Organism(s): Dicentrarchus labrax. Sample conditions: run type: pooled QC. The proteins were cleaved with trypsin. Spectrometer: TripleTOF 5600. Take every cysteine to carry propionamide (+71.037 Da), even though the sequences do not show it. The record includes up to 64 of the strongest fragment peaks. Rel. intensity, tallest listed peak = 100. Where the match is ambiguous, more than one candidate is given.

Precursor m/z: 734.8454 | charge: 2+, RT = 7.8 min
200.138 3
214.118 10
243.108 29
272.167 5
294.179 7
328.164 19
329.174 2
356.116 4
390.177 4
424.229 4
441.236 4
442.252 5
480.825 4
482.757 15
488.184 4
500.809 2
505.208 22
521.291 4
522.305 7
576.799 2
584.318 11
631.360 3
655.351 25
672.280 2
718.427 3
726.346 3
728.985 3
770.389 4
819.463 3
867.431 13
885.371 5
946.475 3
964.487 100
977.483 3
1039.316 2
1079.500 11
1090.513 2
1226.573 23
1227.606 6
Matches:
1) NQFDPPDAPNTPR, very strong, 99%
Matched intensity: 67% | Cleavages seen: 8 of 12 | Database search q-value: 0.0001 | Protein match: Titin (A0A8P4FY84) | Position in protein: 7636-7648
Peak annotations:
ion	m/z
y2 +PR	272.167
y5 +PNT	584.318
y6 +A	655.351
y7 +D	770.389
y8 +P	867.431
y9 +P	964.487
y10 +D	1079.500
y11 +F	1226.573
b2 +NQ	243.108
b3 +F	390.177
b4 +D	505.208
b8	885.371
y9-18	946.475
b4-17	488.184